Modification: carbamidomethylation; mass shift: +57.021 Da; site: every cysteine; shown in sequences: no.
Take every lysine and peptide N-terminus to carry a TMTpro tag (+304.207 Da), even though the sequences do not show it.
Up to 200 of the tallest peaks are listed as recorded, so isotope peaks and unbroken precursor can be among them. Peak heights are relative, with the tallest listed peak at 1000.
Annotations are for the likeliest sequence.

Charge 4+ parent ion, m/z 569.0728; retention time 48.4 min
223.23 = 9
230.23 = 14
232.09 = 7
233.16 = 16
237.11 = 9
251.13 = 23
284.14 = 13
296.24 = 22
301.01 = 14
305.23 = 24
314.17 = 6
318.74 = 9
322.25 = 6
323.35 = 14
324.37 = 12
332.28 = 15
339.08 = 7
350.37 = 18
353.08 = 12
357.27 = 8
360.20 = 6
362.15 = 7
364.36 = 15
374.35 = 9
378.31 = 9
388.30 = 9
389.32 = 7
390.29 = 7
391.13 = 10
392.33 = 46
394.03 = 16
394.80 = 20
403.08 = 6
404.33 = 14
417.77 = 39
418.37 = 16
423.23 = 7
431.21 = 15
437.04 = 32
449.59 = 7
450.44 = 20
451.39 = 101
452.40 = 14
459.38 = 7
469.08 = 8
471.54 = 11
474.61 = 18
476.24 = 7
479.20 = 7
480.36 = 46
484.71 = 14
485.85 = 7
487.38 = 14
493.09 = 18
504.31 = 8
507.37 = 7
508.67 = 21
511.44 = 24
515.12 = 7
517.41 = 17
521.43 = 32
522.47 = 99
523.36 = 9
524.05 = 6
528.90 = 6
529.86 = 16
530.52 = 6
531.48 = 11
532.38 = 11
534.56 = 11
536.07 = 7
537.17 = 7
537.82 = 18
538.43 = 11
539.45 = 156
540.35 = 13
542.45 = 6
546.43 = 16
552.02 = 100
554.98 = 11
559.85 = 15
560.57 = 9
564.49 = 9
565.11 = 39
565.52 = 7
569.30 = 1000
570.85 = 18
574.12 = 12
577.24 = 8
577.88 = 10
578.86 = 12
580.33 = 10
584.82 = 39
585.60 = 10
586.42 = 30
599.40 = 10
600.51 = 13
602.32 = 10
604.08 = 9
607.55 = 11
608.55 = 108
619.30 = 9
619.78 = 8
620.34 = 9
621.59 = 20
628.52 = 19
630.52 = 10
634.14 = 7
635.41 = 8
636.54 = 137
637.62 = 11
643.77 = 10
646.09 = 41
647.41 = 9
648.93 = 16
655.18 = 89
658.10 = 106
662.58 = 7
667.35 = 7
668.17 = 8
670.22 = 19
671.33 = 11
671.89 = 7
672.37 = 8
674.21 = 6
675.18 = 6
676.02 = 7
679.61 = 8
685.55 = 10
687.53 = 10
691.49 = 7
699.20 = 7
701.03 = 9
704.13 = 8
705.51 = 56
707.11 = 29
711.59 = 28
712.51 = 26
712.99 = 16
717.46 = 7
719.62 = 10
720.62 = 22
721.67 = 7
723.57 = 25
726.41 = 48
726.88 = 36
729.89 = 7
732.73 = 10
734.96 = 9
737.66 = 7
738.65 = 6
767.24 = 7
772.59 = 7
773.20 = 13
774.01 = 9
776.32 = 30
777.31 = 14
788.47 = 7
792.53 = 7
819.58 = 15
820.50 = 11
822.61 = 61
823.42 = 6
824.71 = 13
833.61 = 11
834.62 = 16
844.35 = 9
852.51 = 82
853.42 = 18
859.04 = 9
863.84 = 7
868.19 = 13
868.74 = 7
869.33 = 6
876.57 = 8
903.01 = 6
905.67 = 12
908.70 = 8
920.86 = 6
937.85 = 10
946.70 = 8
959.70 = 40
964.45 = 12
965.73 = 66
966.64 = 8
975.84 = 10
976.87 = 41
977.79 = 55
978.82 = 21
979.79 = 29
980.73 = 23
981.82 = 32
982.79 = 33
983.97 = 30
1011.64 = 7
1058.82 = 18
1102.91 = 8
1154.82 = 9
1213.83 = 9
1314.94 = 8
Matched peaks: [(451.39, "y1 +K"), (522.47, "y2 +A"), (822.61, "y4 +WN"), (959.70, "y5 +H"), (480.36, "y5^2"), (1058.82, "y6 +V"), (586.42, "y7^2 +L"), (655.18, "y8^2 +H"), (711.59, "y9^2 +L"), (776.32, "y10^2 +E"), (392.33, "b1 +S"), (539.45, "b2 +F"), (723.57, "b4 +PS"), (852.51, "b5 +E"), (965.73, "b6 +L"), (552.02, "b7^2 +H"), (1314.94, "b9 +LV"), (658.10, "b9^2"), (726.41, "b10^2 +H"), (521.43, "b2-18"), (705.51, "b4-18"), (364.36, "a1"), (511.44, "a2"), (608.55, "b8^2 or a3"), (636.54, "y3 or b3"), (452.40, "y1+i"), (523.36, "y2+i"), (540.35, "b2+i"), (823.42, "y4+i"), (853.42, "b5+i"), (966.64, "b6+i")]
Rank 1: SFPSELHLVHWNAK (99%)
Elemental formula: C94[13C]14H163N23[15N]4O26 | Precursor error: +0.3 ppm | Explained intensity: 34% | Bond coverage: 11 of 13 | Precursor neutral mass: 2272.262 Da | Order not shown by the fragments: P3-S4, W11-N12

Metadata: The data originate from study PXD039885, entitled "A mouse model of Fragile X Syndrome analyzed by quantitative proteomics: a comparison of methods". Sample source (organism): Mus musculus. Conditions of this sample: material: cerebellum; tmt mix: wild type and Fmr1 knockout. Proteins were subjected to digestion with trypsin. Acquired on Orbitrap Eclipse with HCD. Fragment m/z values are accurate only to about 0.5.